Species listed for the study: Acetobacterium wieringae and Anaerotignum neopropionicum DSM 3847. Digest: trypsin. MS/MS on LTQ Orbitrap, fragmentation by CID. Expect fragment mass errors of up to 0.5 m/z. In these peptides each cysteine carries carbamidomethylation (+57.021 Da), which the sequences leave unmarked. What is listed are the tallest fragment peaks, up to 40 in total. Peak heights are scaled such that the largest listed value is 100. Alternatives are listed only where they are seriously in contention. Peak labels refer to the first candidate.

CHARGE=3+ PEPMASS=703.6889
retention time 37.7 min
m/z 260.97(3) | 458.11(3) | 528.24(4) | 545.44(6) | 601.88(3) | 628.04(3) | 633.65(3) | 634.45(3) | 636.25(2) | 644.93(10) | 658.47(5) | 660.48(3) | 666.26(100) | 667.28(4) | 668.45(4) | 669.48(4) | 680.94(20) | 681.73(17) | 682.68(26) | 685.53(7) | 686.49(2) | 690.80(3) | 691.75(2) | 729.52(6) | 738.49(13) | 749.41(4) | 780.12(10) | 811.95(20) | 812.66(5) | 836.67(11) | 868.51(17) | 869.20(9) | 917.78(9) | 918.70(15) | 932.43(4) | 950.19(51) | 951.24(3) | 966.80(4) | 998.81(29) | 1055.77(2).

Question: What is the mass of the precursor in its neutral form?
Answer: 2108.045 Da, which is the difference m/z − 1.00728 multiplied by 3.

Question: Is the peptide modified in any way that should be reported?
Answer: Yes, record oxidation on M5.

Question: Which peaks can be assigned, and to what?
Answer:
y5: 545.44
b5: 634.45
y6: 658.47
y17^3: 666.26
y12^2: 680.94
b11^2: 690.80
y7: 729.52
y13^2: 738.49
b6: 749.41
y14^2: 811.95
y15^2: 868.51
y16^2: 950.19
y17^2: 998.81

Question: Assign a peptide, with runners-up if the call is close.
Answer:
* IPYLM[+15.9949]DCGREEALSILRG - secure, 99%

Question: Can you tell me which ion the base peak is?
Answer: The ion at m/z 666.26 is y17^3, corresponding to the last 17 residues (PYLMDCGREEALSILRG), charge 3+.

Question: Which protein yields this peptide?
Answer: FMN-binding glutamate synthase family protein (FXB42_14360, A0A5D0WJH8, Acetobacterium wieringae), residues 513 to 530.